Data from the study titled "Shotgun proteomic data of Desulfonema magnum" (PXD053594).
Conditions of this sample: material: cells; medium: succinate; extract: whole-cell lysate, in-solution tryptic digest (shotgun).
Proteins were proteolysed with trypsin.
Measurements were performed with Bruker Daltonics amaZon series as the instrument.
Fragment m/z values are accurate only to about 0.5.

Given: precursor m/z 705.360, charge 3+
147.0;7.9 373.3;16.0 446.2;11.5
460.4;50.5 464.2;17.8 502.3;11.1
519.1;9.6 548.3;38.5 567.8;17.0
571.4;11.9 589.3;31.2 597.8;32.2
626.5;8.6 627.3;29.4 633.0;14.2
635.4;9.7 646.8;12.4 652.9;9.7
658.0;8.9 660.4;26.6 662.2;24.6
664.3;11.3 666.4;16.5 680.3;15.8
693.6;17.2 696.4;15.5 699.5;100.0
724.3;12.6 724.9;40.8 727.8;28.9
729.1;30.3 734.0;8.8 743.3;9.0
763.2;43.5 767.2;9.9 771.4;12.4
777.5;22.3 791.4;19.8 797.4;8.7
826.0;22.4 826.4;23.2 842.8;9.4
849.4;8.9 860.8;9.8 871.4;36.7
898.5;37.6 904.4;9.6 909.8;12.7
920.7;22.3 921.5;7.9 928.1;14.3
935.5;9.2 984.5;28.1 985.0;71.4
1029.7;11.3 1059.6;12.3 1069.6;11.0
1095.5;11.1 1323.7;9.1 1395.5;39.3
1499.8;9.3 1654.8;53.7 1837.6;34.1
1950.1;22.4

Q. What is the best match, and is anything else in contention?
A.
1. TGSAFYAPASAAVEMAESILK, 0.99

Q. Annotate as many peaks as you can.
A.
y1 147.0
y3 373.3
b5-H2O 446.2
y4 460.4
b5 464.2
b12++ 548.3
y5-H2O 571.4
y5 589.3
b13++ 597.8
b6 627.3
y6 or y13++ 660.4
b14++ 662.2
b7-H2O 680.3
p-H2O+++ 699.5
b15++ 727.8
b16++ 763.2
b8-H2O 777.5
y7 791.4
y16++ 826.4
b18++ 871.4
y8 920.7
y8 iso1 921.5
b19++ 928.1
b20++ 984.5
b12 1095.5
b14 1323.7
b17 1654.8

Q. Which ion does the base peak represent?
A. m/z 699.5 corresponds to p-H2O+++, i.e. the whole peptide after loss of water.

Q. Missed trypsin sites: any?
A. Count: 0.